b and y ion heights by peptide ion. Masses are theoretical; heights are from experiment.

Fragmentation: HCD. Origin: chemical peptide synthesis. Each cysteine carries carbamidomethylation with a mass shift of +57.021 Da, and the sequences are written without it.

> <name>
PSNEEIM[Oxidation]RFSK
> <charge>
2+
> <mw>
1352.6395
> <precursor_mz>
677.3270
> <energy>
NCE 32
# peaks
1256.594=65 y10+
1207.541=10 b10+
1169.562=45 y9+
1120.509=10 b9+
1055.519=36 y8+
926.476=62 y7+
797.434=61 y6+
684.350=50 y5+
670.304=13 b6+
628.801=100 y10++
604.274=16 b10++
585.285=56 y9++
560.758=11 b9++
557.220=52 b5+
537.314=43 y4+
528.263=5 y8++
487.224=13 b8++
463.742=3 y7++
428.178=61 b4+
381.213=20 y3+
299.135=50 b3+
234.145=40 y2+
185.092=75 b2+
147.113=35 y1+
//

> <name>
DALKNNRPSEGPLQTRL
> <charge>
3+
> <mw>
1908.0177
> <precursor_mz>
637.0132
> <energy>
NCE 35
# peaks
1182.586=1 b11+
1097.595=13 y10+
1000.542=3 y9+
996.522=1 b9+
913.510=3 y8+
897.503=1 y16++
861.984=19 y15++
812.437=1 b7+
811.418=4 b15++
805.442=87 y14++
784.468=15 y7+
760.894=1 b14++
741.395=100 y13++
727.446=8 y6+
696.865=1 b13++
684.373=18 y12++
640.323=1 b12++
630.393=5 y5+
627.352=6 y11++
591.797=3 b11++
563.286=2 b10++
549.301=3 y10++
542.293=2 b5+
517.309=9 y4+
498.765=1 b9++
428.250=1 b4+
406.722=4 b7++
392.737=2 y7++
389.251=4 y3+
364.227=4 y6++
300.155=4 b3+
288.203=1 y2+
187.071=25 b2+
132.102=1 y1+
//

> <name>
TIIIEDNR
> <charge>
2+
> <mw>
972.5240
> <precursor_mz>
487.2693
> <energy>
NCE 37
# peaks
872.484=1 y7+
759.400=100 y6+
646.315=67 y5+
533.231=40 y4+
404.189=17 y3+
328.223=4 b3+
289.162=95 y2+
215.139=56 b2+
175.119=18 y1+
//

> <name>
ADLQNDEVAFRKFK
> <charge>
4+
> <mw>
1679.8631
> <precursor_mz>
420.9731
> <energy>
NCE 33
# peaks
1024.594=2 y8+
895.551=7 y7+
796.483=36 y6+
725.446=18 y5+
694.352=72 b12++
691.365=3 y11++
657.284=3 b6+
627.336=9 y10++
578.377=8 y4+
570.314=17 y9++
542.257=4 b5+
512.801=22 y8++
448.279=70 y7++
428.214=10 b4+
422.276=4 y3+
398.745=100 y6++
363.227=18 y5++
300.155=27 b3+
294.181=17 y2+
266.166=1 y6+++
187.071=25 b2+
147.113=46 y1+
//

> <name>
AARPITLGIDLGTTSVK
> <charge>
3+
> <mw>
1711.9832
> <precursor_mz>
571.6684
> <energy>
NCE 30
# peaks
1103.631=1 y11+
1008.584=32 b10+
990.547=20 y10+
933.525=7 y9+
893.557=10 b9+
820.441=75 y8+
780.473=100 b8+
723.451=28 b7+
705.414=34 y7+
610.367=36 b6+
592.330=88 y6+
535.309=11 y5+
509.319=9 b5+
504.795=8 b10++
447.282=8 b9++
434.261=8 y4+
390.740=19 b8++
362.229=2 b7++
333.213=7 y3+
305.687=5 b6++
299.183=6 b3+
246.181=4 y2+
147.113=8 y1+
//

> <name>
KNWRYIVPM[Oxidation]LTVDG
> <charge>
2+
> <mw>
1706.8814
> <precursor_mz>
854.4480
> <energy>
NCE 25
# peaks
1317.714=4 b10+
1204.630=6 b9+
1057.594=1 b8+
960.541=100 b7+
861.473=15 b6+
847.423=7 y8+
816.932=36 b13++
759.419=32 b12++
748.355=59 y7+
733.379=1 y12++
709.884=47 b11++
659.360=23 b10++
602.818=12 b9++
585.326=3 b4+
529.301=2 b8++
504.266=3 y5+
429.224=1 b3+
391.182=3 y4+
290.135=4 y3+
243.145=1 b2+
191.066=2 y2+
//

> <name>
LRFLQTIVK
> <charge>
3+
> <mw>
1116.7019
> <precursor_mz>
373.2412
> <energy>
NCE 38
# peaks
759.451=1 b6+
658.404=5 b5+
588.372=1 y5+
530.345=24 b4+
460.313=10 y4+
417.261=54 b3+
359.265=8 y3+
270.192=100 b2+
265.676=1 b4++
246.181=50 y2+
209.134=1 b3++
180.136=1 y3++
147.113=62 y1+
//

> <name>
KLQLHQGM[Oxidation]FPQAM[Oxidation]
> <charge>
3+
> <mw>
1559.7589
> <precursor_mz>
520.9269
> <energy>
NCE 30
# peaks
1099.572=7 b9+
952.503=3 b8+
748.446=2 b6+
698.364=16 b12++
662.845=29 b11++
620.388=7 b5+
598.816=15 b10++
550.289=39 b9++
483.329=3 b4+
476.755=15 b8++
462.202=5 y4+
403.238=2 b7++
374.727=1 b6++
370.245=2 b3+
365.149=1 y3+
242.186=4 b2+
237.090=47 y2+
166.053=100 y1+
//

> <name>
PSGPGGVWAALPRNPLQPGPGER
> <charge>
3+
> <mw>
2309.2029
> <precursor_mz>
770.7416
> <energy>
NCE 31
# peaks
1107.082=45 y22++
1064.548=28 y10+
1063.566=46 y21++
1035.056=29 y20++
986.529=34 y19++
958.018=15 y18++
929.508=19 y17++
926.995=19 b19++
879.974=100 y16++
786.934=34 y15++
751.415=26 y14++
740.369=10 y7+
738.357=9 b8+
659.355=30 y12++
612.310=17 y6+
552.278=7 b7+
242.114=13 b3+
185.092=17 b2+
175.119=21 y1+
//

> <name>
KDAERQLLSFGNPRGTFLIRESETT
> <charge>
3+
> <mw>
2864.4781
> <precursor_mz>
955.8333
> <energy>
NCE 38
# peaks
1253.637=19 y11+
1133.595=18 y20++
1095.568=11 y9+
1072.584=16 b19++
1069.566=12 y19++
1041.569=11 b9+
1016.042=26 b18++
1013.024=17 y18++
959.500=19 b17++
956.482=100 y17++
841.453=31 b7+
835.442=11 b15++
806.931=9 b14++
753.899=8 y13++
722.332=9 y6+
600.310=15 b5+
477.772=9 b8++
315.166=7 b3+
244.129=11 b2+
221.113=11 y2+
120.066=13 y1+
//

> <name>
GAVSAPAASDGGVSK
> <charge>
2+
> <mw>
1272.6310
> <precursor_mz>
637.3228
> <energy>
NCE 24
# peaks
1127.533=1 b14+
1046.511=17 y12+
959.479=10 y11+
888.442=100 y10+
791.389=3 y9+
720.352=4 y8+
649.315=4 y7+
625.330=2 b8+
573.293=4 y13++
562.283=1 y6+
554.293=1 b7+
523.759=2 y12++
480.243=5 y11++
447.256=2 y5+
444.725=21 y10++
386.203=20 b5+
315.166=5 b4+
234.145=2 y2+
228.134=9 b3+
147.113=1 y1+
129.066=1 b2+
//

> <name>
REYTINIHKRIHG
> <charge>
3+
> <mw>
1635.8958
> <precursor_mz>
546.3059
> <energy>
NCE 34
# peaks
974.564=9 y8+
890.473=59 b7+
860.521=11 y7+
777.389=100 b6+
747.437=57 y6+
663.346=27 b5+
656.368=16 b10++
610.378=59 y5+
578.317=9 b9++
550.262=46 b4+
514.270=70 b8++
487.786=5 y8++
482.283=16 y4+
449.214=12 b3+
445.740=7 b7++
430.764=10 y7++
389.198=7 b6++
374.222=34 y6++
213.098=17 y2+
//